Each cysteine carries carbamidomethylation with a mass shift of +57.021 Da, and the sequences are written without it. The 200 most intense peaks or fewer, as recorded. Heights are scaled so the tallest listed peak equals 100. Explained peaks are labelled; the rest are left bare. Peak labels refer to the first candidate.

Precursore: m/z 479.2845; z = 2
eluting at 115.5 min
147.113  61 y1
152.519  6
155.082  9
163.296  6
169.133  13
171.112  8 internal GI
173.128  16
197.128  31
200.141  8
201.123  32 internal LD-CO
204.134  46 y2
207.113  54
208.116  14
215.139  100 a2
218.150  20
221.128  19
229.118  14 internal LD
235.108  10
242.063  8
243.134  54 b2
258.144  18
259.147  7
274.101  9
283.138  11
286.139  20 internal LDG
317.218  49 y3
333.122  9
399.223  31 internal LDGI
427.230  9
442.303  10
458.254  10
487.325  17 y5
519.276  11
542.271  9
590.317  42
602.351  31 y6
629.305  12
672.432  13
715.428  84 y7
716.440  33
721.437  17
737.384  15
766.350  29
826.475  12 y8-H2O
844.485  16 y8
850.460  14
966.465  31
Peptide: LELDGILGK 0.50; alternatively LELDGLLGK 0.50
These differ only by I and L, which have the same mass.
Precursor neutral mass: 956.554 Da

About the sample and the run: Enzymatic digestion was performed using trypsin. Fragmentation type: HCD.